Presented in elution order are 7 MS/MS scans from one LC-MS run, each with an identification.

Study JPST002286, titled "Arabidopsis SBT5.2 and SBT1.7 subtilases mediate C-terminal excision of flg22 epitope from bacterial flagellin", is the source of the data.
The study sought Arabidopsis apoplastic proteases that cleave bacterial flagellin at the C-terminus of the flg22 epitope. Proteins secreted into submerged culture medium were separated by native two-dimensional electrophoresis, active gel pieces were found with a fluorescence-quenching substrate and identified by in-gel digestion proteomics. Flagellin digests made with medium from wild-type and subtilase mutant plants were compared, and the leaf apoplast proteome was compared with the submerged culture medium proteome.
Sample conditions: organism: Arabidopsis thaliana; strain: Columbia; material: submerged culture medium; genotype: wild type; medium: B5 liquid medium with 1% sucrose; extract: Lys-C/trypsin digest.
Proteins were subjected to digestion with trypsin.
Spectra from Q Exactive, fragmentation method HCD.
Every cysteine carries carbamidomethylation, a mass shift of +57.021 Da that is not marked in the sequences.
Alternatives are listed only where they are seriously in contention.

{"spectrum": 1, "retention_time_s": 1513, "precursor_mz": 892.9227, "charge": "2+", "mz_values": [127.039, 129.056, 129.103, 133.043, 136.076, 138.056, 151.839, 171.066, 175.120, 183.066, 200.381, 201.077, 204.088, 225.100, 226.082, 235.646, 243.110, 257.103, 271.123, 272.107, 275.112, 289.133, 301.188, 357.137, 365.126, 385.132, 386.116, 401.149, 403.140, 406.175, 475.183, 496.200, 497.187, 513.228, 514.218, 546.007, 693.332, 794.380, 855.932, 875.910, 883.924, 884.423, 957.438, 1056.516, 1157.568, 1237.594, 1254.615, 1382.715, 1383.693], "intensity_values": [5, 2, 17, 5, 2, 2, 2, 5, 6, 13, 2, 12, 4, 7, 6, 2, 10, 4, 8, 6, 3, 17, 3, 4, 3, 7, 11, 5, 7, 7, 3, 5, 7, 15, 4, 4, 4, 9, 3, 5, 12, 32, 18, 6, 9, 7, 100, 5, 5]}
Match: QNCKPTVYTQNFER
Confidence in the match: 0.99
Close rivals: none close
Explained intensity: 68% | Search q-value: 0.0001
Annotated peaks: 133.043 C(cam) immonium, 136.076 Y immonium, 175.120 y1, 225.100 b2-H2O, 226.082 b2-NH3, 243.110 b2, 289.133 internal-CK, 385.132 b3-H2O, 386.116 b3-NH3, 403.140 b3, 513.228 b4-H2O, 514.218 b4-NH3, 693.332 y5, 794.380 y6, 883.924 precursor-H2O++, 884.423 precursor-NH3++, 957.438 y7, 1056.516 y8, 1157.568 y9, 1237.594 y10-NH3, 1254.615 y10, 1382.715 y11

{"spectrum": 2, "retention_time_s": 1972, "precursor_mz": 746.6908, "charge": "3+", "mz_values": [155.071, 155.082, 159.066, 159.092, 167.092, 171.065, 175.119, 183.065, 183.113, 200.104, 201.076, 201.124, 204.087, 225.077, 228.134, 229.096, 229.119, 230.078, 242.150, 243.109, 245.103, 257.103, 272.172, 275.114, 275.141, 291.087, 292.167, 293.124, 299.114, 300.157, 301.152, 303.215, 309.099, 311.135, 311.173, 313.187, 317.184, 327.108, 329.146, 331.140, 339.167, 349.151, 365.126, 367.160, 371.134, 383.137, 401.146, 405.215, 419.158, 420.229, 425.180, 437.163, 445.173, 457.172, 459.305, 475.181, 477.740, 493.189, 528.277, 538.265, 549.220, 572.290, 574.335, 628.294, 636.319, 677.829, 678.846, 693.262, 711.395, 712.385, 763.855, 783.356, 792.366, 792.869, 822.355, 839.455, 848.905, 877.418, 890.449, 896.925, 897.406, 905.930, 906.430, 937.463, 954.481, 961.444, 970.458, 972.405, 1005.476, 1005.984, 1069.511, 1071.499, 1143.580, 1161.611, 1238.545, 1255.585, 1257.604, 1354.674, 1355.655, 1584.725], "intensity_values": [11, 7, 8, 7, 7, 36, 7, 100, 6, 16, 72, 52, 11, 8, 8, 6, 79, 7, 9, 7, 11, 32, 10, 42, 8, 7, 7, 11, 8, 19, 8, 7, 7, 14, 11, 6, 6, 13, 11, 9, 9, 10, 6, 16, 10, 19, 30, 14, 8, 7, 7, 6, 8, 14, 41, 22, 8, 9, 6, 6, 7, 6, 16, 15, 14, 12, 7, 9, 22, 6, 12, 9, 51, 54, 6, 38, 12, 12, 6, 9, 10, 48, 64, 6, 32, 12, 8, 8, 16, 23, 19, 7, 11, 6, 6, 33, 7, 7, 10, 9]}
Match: VEAQGGIGGDVWDDGAHDGVRK
Confidence in the match: 0.99
Close rivals: none close
Explained intensity: 49% | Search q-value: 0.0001
Annotated peaks: 159.092 W immonium, 201.124 a2, 228.134 internal-GGI, 229.119 b2, 230.078 internal-GGD, 243.109 internal-QGG, 300.157 b3, 303.215 y2, 311.135 internal-EAQ-H2O, 329.146 internal-EAQ, 420.229 y8++, 459.305 y4, 477.740 y9++, 574.335 y5, 628.294 y11++, 677.829 y12++, 711.395 y6, 763.855 y14++, 783.356 y15-H2O++, 792.366 y15++, 792.869 y15++ isotope, 839.455 y8, 848.905 y16++, 877.418 y17++, 896.925 y18-H2O++, 897.406 y18-NH3++, 905.930 y18++, 906.430 y18++ isotope, 937.463 y9-NH3, 954.481 y9, 961.444 y19-NH3++, 1005.476 y20++, 1005.984 y20++ isotope, 1069.511 y10, 1238.545 y11-NH3, 1255.585 y11, 1354.674 y12

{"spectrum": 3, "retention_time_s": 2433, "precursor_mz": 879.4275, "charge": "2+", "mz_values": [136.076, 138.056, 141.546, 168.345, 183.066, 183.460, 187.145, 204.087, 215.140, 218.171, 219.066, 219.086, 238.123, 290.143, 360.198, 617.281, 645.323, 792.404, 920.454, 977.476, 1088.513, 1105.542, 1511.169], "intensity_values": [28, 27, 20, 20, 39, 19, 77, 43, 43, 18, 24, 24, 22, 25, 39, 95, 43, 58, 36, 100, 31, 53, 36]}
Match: TISTSYQGQFLGDANR
Confidence in the match: 0.90
Close rivals: none close
Explained intensity: 55% | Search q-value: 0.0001
Annotated peaks: 136.076 Y immonium, 187.145 a2, 215.140 b2, 360.198 y3, 645.323 y6, 792.404 y7, 920.454 y8, 977.476 y9, 1088.513 y10-NH3, 1105.542 y10

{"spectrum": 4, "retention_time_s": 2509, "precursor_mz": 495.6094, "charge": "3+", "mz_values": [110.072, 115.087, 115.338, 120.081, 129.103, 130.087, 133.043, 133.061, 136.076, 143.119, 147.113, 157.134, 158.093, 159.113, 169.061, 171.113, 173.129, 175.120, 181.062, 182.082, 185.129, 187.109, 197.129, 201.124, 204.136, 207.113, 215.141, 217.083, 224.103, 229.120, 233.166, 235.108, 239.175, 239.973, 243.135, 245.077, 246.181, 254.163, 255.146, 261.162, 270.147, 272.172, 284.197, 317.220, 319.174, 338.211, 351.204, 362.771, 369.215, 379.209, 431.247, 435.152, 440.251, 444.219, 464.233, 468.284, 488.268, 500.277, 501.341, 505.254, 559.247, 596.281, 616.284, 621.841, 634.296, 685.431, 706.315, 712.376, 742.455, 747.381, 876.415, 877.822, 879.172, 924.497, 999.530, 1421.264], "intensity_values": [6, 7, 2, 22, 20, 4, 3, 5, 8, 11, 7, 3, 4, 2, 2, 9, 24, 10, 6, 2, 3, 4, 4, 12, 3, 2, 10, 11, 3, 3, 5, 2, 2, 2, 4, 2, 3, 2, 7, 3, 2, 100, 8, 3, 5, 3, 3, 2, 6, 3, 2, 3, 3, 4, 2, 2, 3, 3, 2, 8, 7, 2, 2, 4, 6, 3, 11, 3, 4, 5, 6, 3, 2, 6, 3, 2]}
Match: TVVSVPCGPSALAVK
Confidence in the match: 0.99
Close rivals: none close
Explained intensity: 21% | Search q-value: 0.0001
Annotated peaks: 129.103 y1-H2O, 130.087 y1-NH3, 133.043 C(cam) immonium, 147.113 y1, 159.113 y3++, 173.129 a2, 201.124 b2, 246.181 y2, 317.220 y3, 369.215 b4-H2O, 468.284 b5-H2O, 500.277 y10++, 501.341 y5, 685.431 y7, 742.455 y8, 999.530 y10

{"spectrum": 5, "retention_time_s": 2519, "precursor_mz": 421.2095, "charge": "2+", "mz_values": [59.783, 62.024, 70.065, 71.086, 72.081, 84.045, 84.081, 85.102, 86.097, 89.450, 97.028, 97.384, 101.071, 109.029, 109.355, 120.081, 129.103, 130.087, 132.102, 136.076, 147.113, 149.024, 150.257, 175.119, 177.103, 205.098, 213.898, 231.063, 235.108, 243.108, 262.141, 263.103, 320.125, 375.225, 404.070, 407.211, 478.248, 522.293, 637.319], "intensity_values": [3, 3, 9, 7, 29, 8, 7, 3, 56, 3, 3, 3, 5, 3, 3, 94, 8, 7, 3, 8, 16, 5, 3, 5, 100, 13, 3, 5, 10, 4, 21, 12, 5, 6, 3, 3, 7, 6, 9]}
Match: GFDFIDK
Confidence in the match: 0.99
Close rivals: none close
Explained intensity: 74% | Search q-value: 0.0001
Annotated peaks: 84.081 K-NH3 immonium, 86.097 L/I immonium, 120.081 F immonium, 129.103 y1-H2O, 130.087 y1-NH3, 147.113 y1, 177.103 a2, 205.098 b2, 235.108 internal-FD-CO, 262.141 y2, 263.103 internal-FD, 320.125 b3, 375.225 y3, 522.293 y4, 637.319 y5

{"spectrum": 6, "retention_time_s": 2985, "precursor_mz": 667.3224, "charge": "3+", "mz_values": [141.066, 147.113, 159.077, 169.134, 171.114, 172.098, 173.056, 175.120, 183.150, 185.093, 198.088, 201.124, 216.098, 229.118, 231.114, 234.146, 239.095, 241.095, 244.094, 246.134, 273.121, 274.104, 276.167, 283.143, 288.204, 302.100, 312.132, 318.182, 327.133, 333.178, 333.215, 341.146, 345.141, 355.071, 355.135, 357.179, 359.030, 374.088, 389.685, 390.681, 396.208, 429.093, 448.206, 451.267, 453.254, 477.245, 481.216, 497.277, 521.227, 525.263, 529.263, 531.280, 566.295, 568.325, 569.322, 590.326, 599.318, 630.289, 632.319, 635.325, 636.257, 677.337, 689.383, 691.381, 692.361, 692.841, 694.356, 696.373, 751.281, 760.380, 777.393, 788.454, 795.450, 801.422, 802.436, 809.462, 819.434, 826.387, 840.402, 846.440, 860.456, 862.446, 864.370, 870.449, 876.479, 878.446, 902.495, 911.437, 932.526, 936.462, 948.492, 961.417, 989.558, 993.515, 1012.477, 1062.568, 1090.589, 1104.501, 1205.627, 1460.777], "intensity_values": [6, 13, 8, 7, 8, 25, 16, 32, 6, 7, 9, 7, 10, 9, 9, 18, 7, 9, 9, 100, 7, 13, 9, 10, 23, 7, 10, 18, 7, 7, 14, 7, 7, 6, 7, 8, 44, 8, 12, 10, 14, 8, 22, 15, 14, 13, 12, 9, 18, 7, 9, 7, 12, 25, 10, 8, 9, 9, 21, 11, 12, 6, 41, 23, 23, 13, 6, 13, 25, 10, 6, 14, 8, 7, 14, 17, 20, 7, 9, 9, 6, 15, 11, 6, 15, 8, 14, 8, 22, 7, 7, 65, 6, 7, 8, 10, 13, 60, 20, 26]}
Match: LGFYSQNCQNVENIVSK
Confidence in the match: 0.90
Close rivals: none close
Explained intensity: 10% | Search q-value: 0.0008
Annotated peaks: 147.113 y1, 171.114 b2, 234.146 y2, 318.182 b3, 333.215 y3, 689.383 y6, 788.454 y7, 902.495 y8

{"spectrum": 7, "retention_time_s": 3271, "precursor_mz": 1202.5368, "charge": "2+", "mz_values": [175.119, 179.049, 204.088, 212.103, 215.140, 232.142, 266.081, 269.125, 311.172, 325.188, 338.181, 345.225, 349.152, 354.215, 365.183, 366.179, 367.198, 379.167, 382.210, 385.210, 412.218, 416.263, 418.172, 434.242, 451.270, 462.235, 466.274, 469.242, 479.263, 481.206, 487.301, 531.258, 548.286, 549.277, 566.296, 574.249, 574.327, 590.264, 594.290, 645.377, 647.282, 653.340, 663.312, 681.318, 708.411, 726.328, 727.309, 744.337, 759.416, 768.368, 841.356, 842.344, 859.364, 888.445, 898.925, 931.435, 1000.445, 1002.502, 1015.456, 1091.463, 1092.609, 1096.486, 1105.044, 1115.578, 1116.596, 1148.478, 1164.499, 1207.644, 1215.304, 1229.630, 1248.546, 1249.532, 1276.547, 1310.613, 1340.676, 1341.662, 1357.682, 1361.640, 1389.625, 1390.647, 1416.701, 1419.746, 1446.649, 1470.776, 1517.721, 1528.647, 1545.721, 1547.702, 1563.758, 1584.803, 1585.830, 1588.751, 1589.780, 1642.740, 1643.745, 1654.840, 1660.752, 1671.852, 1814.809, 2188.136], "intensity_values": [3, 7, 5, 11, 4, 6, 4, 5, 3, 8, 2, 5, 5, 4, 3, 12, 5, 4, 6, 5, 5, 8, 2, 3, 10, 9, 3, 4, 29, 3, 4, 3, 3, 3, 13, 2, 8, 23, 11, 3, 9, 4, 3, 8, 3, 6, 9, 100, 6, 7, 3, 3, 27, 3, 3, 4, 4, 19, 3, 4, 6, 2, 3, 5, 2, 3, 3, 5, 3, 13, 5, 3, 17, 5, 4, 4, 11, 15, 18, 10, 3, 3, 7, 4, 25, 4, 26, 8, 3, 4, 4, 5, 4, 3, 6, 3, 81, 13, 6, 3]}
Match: IGYYRDYCGQLGVDPGPNLSC
Confidence in the match: 0.99
Close rivals: none close
Explained intensity: 62% | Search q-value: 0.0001
Annotated peaks: 179.049 y1, 212.103 internal-PN, 266.081 y2, 269.125 internal-GPN, 325.188 internal-PNL, 366.179 internal-PGPN, 379.167 y3, 382.210 internal-GPNL, 385.210 internal-LGVD, 412.218 internal-PNLS, 479.263 internal-PGPNL, 566.296 internal-PGPNLS, 590.264 y5, 647.282 y6, 653.340 b5, 726.328 y7-H2O, 727.309 y7-NH3, 744.337 y7, 768.368 b6, 841.356 y8-H2O, 842.344 y8-NH3, 859.364 y8, 931.435 b7, 1015.456 y10, 1091.463 b8, 1148.478 b9, 1248.546 a10, 1276.547 b10, 1361.640 a11, 1389.625 b11, 1446.649 b12, 1517.721 a13, 1545.721 b13, 1642.740 b14-H2O, 1660.752 b14, 1814.809 b16